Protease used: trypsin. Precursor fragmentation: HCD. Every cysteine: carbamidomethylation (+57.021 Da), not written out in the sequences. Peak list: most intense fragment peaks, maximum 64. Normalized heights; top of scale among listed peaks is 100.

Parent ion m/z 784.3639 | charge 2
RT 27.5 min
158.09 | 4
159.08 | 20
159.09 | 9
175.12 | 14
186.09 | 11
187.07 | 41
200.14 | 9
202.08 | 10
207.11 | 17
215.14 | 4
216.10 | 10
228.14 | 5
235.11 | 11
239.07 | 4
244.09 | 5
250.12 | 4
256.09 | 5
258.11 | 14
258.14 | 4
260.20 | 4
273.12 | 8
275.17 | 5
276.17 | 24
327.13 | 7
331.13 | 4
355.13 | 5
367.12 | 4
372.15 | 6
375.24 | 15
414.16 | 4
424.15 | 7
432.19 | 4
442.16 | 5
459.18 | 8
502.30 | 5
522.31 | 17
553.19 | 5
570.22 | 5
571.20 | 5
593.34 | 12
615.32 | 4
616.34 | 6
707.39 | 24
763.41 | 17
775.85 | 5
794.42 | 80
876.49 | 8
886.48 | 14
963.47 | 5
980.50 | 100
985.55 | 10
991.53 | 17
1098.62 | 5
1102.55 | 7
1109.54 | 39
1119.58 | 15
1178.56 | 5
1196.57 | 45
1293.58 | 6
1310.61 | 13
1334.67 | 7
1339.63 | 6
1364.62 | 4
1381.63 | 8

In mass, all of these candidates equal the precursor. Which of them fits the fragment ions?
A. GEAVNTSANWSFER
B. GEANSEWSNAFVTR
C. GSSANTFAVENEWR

The answer is B. Matched b and y ions: 5 for A, 15 for B and 1 for C.

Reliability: 99%
Peak labels: 175.12 = y1, 276.17 = y2, 375.24 = y3, 522.31 = y4, 593.34 = y5, 707.39 = y6, 794.42 = y7, 980.50 = y8, 1109.54 = y9, 1196.57 = y10, 1310.61 = y11, 187.07 = b2, 258.11 = b3, 372.15 = b4, 459.18 = b5, 158.09 = y1-NH3, 963.47 = y8-NH3, 1178.56 = y10-H2O, 1293.58 = y11-NH3, 1364.62 = y12-NH3, 355.13 = b4-NH3, 442.16 = b5-NH3, 570.22 = b6-H2O, 571.20 = b6-NH3, 159.08 = a2, 775.85 = precursor-NH3²⁺, 186.09 = AN internal, 202.08 = NS internal, 273.12 = ANS internal, 331.13 = NSE internal, 159.09 = imm. W
Apparently also in the isolation window: YASQQDIFNNLQK (2+), giving 235.11 = b2, 275.17 = y2, 502.30 = y4, 616.34 = y5, 763.41 = y6, 876.49 = y7, 991.53 = y8, 1119.58 = y9, 1334.67 = y11